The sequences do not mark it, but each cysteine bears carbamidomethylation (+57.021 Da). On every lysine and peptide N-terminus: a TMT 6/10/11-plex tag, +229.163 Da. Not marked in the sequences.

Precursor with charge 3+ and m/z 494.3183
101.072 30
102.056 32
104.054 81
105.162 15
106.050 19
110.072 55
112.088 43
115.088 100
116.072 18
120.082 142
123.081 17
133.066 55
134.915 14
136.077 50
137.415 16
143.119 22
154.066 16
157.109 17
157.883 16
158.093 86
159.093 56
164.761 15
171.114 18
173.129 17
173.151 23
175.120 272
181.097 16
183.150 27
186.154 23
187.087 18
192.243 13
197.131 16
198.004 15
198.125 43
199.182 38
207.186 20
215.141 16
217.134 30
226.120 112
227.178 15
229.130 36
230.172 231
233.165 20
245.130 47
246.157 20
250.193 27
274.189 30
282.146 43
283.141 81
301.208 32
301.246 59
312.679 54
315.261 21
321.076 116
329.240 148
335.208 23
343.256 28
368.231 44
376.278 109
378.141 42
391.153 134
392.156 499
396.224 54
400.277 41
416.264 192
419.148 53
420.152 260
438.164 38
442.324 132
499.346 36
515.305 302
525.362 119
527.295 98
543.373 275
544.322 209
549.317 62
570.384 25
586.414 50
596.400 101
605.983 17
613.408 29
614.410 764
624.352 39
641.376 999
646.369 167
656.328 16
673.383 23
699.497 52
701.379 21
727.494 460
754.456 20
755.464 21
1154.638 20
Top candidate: VLTALLPQGIAR [0.99]
Mods: only the fixed ones
Elemental formula: C65[13C]4H122N17[15N]O17
Calculated monoisotopic mass: 1479.9340 Da
Backbone bonds with an ion: 10 of 11
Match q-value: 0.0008
Source protein: Site-2 protease family protein (H16_A1202, Q0KCC8)
Precursor neutral mass: 1479.933 Da
Residues whose order the peaks leave open: G9-I10
Matched peaks: 175.120 y1, 246.157 y2, 416.264 y4, 544.322 y5, 641.376 y6, 754.456 y7, 329.240 b1, 442.324 b2, 543.373 b3, 614.410 b4, 727.494 b5, 157.109 y1-H2O, 158.093 y1-NH3, 229.130 y2-NH3, 527.295 y5-NH3, 624.352 y6-NH3, 312.679 y6-NH3^2, 525.362 b3-H2O, 596.400 b4-H2O, 301.246 a1, 586.414 a4, 699.497 a5, 143.119 int. GI-CO, 171.114 int. GI, 197.131 int. LT-H2O, 198.125 int. PQ-CO, 199.182 int. LL-CO, 215.141 int. LT, 226.120 int. PQ, 227.178 int. LL, 283.141 int. PQG, 396.224 int. LPQG, 101.072 immonium Q, 112.088 immonium R-NH3, 230.172 whole tag

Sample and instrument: This one is from Cupriavidus necator H16. Proteins were cut into peptides with trypsin. Instrument = Q Exactive. Where isotope peaks gave a fragment's charge, it was converted to its singly charged m/z.